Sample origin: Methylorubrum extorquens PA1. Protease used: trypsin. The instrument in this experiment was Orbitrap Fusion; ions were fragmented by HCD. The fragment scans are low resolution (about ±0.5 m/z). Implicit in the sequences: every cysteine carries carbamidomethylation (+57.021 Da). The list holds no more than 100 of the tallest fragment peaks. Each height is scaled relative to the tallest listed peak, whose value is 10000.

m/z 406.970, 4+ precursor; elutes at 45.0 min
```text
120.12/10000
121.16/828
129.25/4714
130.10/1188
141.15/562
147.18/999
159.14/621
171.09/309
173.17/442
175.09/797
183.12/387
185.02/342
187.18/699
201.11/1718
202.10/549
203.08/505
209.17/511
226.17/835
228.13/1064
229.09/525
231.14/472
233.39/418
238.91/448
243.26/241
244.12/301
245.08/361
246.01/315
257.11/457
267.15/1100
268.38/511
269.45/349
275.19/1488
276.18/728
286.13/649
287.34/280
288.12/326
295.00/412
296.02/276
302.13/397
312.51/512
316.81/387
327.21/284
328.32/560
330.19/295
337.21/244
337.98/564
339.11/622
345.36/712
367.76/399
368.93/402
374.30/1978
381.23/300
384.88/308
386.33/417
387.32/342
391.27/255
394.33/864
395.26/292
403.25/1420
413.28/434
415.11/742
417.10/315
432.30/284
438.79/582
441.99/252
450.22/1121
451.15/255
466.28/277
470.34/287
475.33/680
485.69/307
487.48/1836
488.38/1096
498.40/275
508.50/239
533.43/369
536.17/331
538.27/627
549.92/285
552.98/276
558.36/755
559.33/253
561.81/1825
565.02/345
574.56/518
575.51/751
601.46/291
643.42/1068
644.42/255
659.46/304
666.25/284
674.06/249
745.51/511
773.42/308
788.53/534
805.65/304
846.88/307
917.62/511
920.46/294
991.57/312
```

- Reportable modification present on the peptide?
  No.

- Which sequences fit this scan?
  FFKDLGEDDALVKK - 99%

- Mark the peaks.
  120.12 [imm F]; 129.25 [y1-H2O]; 147.18 [y1]; 267.15 [a2]; 275.19 [y2]; 374.30 [y3]; 450.22 [y8-H2O 2+]; 538.27 [b4]; 558.36 [y5]; 559.33 [y5 isotope]; 788.53 [y7]

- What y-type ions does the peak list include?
  y1, y2, y3, y5 and y7.

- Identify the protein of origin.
  2-oxoglutarate dehydrogenase E1 component (KEC54_09435, A0AAX3WMK6), residues 45 to 58; it is shared, with other genes numbering 1.

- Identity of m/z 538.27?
  mz=538.27; ion=b4; description=the first 4 residues (FFKD), charge 1+

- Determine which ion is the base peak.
  The peak at m/z 120.12 is imm F: the immonium ion of phenylalanine.